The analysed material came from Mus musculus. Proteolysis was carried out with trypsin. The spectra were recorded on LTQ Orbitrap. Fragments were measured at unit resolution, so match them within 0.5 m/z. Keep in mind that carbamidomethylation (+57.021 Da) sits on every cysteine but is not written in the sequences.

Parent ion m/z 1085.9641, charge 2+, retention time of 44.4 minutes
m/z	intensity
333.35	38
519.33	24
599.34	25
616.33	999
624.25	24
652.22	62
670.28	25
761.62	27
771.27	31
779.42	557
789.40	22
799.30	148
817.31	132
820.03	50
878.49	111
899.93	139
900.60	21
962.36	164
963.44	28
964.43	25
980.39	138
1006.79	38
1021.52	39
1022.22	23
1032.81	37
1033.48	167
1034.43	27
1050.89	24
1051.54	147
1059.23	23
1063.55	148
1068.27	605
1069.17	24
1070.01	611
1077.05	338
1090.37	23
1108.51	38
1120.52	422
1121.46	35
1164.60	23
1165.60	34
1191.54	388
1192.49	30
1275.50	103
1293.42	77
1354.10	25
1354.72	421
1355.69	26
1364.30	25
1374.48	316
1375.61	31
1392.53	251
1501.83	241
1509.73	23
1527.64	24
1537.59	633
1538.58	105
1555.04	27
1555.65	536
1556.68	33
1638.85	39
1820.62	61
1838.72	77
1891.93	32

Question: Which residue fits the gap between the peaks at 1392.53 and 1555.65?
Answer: The peaks are 163.12 apart, matching tyrosine (Y) with residue mass 163.06.

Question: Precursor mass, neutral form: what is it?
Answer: A neutral mass of 2169.914 Da follows from (m/z − 1.00728) × 2.

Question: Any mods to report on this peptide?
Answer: No, none.

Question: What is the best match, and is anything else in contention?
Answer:
1. ENECHFYAGGQVYPGEASR (confident, 99%)

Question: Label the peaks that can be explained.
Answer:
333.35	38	y3+
519.33	24	y5+
599.34	25	y6-NH3+
616.33	999	y6+
624.25	24	none
652.22	62	b5-H2O+
670.28	25	b5+
761.62	27	none
771.27	31	none
779.42	557	y7+
789.40	22	a6+
799.30	148	b6-H2O+
817.31	132	b6+
820.03	50	y15++
878.49	111	y8+
899.93	139	y16++
900.60	21	none
962.36	164	b7-H2O+
963.44	28	none
964.43	25	none
980.39	138	b7+
1006.79	38	none
1021.52	39	y18++
1022.22	23	none
1032.81	37	none
1033.48	167	b8-H2O+
1034.43	27	none
1050.89	24	none
1051.54	147	b8+
1059.23	23	none
1063.55	148	y10+
1068.27	605	none
1069.17	24	none
1070.01	611	none
1077.05	338	precursor-H2O++
1090.37	23	b9-H2O+
1108.51	38	b9+
1120.52	422	y11+
1121.46	35	y11+ 13C
1164.60	23	none
1165.60	34	b10+
1191.54	388	y12+
1192.49	30	y12+ 13C
1275.50	103	b11-H2O+
1293.42	77	b11+
1354.10	25	none
1354.72	421	y13+
1355.69	26	y13+ 13C
1364.30	25	none
1374.48	316	none
1375.61	31	none
1392.53	251	b12+
1501.83	241	y14+
1509.73	23	none
1527.64	24	a13+
1537.59	633	b13-H2O+
1538.58	105	b13-H2O+ 13C
1555.04	27	none
1555.65	536	b13+
1556.68	33	b13+ 13C
1638.85	39	y15+
1820.62	61	b16-H2O+
1838.72	77	b16+
1891.93	32	b17-H2O+

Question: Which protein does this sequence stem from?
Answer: Peroxiredoxin-4 (Prdx4, O08807), residues 51 to 69.

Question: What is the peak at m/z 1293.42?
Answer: The ion b11+ gives the peak at m/z 1293.42; it corresponds to the first 11 residues (ENECHFYAGGQ), charge 1+.